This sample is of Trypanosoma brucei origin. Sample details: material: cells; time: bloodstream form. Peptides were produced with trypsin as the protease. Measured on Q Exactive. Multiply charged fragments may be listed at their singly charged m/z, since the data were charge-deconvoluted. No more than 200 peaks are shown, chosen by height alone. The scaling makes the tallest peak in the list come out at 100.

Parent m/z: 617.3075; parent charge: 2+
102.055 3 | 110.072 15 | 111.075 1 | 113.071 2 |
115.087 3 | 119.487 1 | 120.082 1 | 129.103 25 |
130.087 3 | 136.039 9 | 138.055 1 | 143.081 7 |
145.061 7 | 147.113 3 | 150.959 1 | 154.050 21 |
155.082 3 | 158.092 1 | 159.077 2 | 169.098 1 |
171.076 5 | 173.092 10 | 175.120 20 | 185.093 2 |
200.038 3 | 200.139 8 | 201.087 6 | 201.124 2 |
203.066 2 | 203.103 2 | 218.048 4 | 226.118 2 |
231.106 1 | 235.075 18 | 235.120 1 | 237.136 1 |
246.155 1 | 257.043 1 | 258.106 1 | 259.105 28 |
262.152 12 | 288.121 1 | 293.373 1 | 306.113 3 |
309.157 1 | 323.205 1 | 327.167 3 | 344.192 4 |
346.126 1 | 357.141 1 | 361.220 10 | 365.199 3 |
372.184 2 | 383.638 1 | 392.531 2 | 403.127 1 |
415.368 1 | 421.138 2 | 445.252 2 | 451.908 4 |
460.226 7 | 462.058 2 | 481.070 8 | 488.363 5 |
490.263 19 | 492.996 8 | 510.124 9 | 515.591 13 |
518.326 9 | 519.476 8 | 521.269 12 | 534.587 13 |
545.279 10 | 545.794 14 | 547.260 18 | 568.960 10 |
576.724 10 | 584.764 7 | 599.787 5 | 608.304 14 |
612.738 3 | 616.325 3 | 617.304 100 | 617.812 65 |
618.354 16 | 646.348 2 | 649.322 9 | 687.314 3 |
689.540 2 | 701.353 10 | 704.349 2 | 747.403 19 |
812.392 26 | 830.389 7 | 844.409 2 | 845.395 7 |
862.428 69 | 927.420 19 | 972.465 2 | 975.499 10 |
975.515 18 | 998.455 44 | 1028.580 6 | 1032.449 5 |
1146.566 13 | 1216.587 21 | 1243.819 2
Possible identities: {"SGNLDEKEVSR": "99%"}
Mods: none
Elemental formula: C49H84N16O21
Precursor mass error: +0.6 ppm
Backbone bonds with an ion: 9 of 10
Neutral mass: 1232.600 Da
Peak labels:
102.055: imm E
145.061: b2
158.092: y1-NH3
175.120: y1
231.106: a3
259.105: b3
262.152: y2
344.192: y3-NH3
361.220: y3
365.199: y6-H2O²⁺
372.184: b4
490.263: y4
545.279: y9²⁺
608.304: precursor-H2O²⁺
747.403: y6
844.409: y7-H2O
845.395: y7-NH3
862.428: y7
972.465: b9
975.515: y8
1146.566: y10